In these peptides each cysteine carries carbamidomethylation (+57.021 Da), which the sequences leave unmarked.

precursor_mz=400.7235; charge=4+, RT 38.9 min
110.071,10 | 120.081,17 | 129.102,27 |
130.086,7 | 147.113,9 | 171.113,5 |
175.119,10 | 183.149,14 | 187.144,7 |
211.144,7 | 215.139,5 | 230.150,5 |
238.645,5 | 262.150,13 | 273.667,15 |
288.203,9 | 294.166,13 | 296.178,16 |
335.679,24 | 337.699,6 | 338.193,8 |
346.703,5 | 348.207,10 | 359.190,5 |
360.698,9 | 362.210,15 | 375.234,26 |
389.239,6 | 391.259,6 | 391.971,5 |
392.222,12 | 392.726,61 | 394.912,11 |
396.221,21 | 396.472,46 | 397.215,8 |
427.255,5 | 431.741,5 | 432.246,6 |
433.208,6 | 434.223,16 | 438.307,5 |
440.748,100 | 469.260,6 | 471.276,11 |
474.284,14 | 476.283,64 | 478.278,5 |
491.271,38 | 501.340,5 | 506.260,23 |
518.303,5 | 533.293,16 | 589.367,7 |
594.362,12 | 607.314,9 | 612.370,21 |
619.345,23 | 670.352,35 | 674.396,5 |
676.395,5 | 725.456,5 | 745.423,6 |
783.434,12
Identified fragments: y1+ +K = 147.113, y4+ +ASE = 434.223, y5+ +V = 533.293, y6+ +H = 670.352, y6++ = 335.679, y7+ +L = 783.434, y7++ = 392.222, y8++ +P = 440.748, y8+++ = 294.166, y9++ +T = 491.271, b2+ +TK = 230.150, b3+ +E = 359.190, b4+ +F = 506.260, b5+ +L = 619.345, b6++ +T = 360.698, y1-H2O+ = 129.102, y1-NH3+ = 130.086, y8-H2O++ = 431.741, parent-H2O++++ = 396.221, int VA = 171.113, int PL-CO = 183.149, int LT-CO = 187.144, int PL = 211.144, int LT = 215.139, immonium H = 110.071, immonium F = 120.081
Interpretation: TKEFLTPLHVASEK (confidence 0.99)
PTMs: none; Chemical formula: C73H118N18O22; Theoretical neutral mass: 1598.8668 Da; Precursor mass error: -1.2 ppm; Intensity explained: 49%; Cleavages seen: 10 of 13; Species: Homo sapiens

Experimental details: The biological source of the sample is Homo sapiens. Digestion protease: trypsin. Fragment ions were generated by HCD.